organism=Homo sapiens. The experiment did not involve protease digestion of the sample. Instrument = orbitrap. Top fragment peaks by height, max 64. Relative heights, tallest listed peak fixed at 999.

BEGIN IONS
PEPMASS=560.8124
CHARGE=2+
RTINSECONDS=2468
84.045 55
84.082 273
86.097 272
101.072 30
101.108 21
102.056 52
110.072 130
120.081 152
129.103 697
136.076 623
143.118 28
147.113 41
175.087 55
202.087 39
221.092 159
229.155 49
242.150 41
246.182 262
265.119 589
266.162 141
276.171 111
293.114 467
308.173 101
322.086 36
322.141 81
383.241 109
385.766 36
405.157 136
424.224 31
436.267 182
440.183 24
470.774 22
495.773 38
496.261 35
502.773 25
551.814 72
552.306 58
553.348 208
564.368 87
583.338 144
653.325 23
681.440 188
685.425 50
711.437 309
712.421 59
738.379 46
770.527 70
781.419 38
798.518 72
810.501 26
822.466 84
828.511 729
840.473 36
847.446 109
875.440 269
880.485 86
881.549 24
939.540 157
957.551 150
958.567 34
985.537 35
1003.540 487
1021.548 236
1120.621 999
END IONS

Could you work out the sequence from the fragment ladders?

With a charge of 2+, the precursor at m/z 560.8124 amounts to 1119.610 Da as a neutral molecule.

y ions, from the C-terminus, starting at water plus a proton (19.018):
y2 246.182: +227.164 = a gap that could be K + V
y3 383.241: +137.059 = H
y5 553.348: +170.107 = a gap that could be A + V, or G + L/I
y6 681.440: +128.092 = K
y7 828.511: +147.071 = F
y8 957.551: +129.040 = E
Delta mass, final y ion to intact peptide (MH+): 163.07 = Y

b ladder as read from the N-terminus, with a proton (1.007) as the base:
b2 293.114: +292.107 = a gap that could be E + Y
b3 440.183: +147.069 = F
b? 738.379: +298.196 = a gap that this step does not resolve
b? 875.440: +137.061 = H
b? 1003.540: +128.100 = K
From the end of the b ladder to the whole peptide (MH+, less water): 99.07 = V

Putting the steps together: YEFK[gap 170.107]HKV. This is not a full sequence.

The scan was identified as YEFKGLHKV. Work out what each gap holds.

170.107 = GL (calculated 170.106)
Calculated mass 1119.608 Da; observed 1119.610 Da.

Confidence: 99%
Marked peaks:
246.18,y(2) +KV
383.24,y(3) +H
553.35,y(5) +GL
681.44,y(6) +K
828.51,y(7) +F
957.55,y(8) +E
293.11,b(2) +YE
440.18,b(3) +F
738.38,b(6) +KGL
875.44,b(7) +H
1003.54,b(8) +K
229.16,y(2)-NH3
939.54,y(8)-H2O
985.54,b(8)-H2O
265.12,a(2)
847.45,a(7)
552.31,prec-NH3++
1120.62,prec
266.16,internal HK
276.17,internal FK
308.17,internal GLH
436.27,internal KGLH
84.05,Imm-E-H2O
84.08,Imm-K-NH3
86.10,Imm-L/I
101.11,Imm-K
102.06,Imm-E
110.07,Imm-H
120.08,Imm-F
136.08,Imm-Y